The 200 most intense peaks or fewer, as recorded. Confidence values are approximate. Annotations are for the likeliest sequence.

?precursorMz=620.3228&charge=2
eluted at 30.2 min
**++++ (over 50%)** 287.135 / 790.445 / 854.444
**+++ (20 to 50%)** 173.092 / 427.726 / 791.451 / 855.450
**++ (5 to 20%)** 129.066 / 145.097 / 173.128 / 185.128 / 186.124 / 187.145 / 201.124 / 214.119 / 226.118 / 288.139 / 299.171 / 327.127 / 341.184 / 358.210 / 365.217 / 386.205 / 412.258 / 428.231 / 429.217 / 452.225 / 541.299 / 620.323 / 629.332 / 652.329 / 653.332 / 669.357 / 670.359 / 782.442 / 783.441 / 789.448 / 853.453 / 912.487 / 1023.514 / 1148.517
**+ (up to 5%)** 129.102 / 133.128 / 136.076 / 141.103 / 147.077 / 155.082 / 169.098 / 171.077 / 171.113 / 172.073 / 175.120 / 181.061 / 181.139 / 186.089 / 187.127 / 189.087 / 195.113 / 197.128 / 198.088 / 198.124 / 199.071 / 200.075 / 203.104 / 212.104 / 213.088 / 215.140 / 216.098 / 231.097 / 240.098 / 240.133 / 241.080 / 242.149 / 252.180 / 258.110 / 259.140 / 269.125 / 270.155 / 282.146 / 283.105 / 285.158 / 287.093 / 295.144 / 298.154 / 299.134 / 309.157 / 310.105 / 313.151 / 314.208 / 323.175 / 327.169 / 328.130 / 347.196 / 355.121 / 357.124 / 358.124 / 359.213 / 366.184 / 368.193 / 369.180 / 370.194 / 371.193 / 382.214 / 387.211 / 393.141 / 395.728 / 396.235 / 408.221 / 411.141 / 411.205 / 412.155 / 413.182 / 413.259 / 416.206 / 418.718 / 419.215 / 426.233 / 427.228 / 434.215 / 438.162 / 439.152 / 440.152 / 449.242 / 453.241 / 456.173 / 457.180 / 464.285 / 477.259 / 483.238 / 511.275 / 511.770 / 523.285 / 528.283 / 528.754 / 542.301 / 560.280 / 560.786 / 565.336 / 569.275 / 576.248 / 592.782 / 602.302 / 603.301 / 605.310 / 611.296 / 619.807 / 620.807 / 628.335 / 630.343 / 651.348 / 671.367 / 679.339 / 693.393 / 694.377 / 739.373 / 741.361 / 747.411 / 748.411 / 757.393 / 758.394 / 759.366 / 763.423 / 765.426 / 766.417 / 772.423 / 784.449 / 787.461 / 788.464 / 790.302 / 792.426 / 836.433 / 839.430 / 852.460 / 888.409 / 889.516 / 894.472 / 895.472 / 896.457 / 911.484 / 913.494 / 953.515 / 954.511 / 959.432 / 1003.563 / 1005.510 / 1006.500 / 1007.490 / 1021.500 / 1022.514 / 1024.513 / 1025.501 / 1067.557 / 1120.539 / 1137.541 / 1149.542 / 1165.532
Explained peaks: 145.097 a2+, 155.082 b2-H2O+, 173.092 b2+, 185.128 y1+, 259.140 a3+, 269.125 b3-H2O+, 285.158 internal-ANV, 287.135 b3+, 288.139 b3+ 13C, 309.157 internal-PQT-H2O, 327.169 internal-PQT, 358.210 a4+, 359.213 a4+ 13C, 365.217 y3-CH4SO+, 368.193 b4-H2O+, 369.180 b4-NH3+, 370.194 y6-H2O++, 386.205 b4+, 387.211 b4+ 13C, 395.728 y7-CH4SO++, 411.205 y3-H2O+, 418.718 y7-H2O++, 426.233 internal-VPQT, 427.726 y7++, 428.231 y7++ 13C, 429.217 y3+, 464.285 y4-CH4SO+, 477.259 y8++, 523.285 internal-PQTVP, 528.283 y4+, 565.336 y5-CH4SO+, 620.323 precursor++, 629.332 y5+, 693.393 y6-CH4SO+, 757.393 y6+, 758.394 y6+ 13C, 790.445 y7-CH4SO+, 791.451 y7-CH4SO+ 13C, 836.433 y7-H2O+, 854.444 y7+, 855.450 y7+ 13C, 889.516 y8-CH4SO+, 953.515 y8+, 954.511 y8+ 13C, 1003.563 y9-CH4SO+, 1067.557 y9+
Interpretation: TANVPQTVPM[+15.9949]R[+10.0083]
Probability correct: 99%
Not ruled out: none
Modified residues: oxidation on M10 and a heavy SILAC label on R11
Calculated mass: 1238.6317 Da
Precursor mass error: -0.5 ppm
Explained intensity: 53%
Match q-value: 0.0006
Protein match: Transcriptional coactivator YAP1 (YAP1, P46937)
Location: 77-87
Taxon: Homo sapiens
Measured neutral mass: 1238.631 Da
Order not shown by the fragments: T1-A2, P9-M10

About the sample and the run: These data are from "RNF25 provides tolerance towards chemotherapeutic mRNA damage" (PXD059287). The biological source of the sample is Homo sapiens. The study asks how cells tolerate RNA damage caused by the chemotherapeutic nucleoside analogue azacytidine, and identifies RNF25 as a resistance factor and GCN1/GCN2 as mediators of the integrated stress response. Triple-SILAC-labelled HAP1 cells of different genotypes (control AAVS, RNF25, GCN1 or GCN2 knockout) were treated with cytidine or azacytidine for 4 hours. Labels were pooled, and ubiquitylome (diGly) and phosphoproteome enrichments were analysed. Sample details: strain: HAP1; material: cells; dose: 5 µM; time: 4 hours; extract: diGly (ubiquitin remnant) peptide enrichment. The digestion used trypsin. For these measurements the instrument was Q Exactive Plus and fragmentation was done by HCD.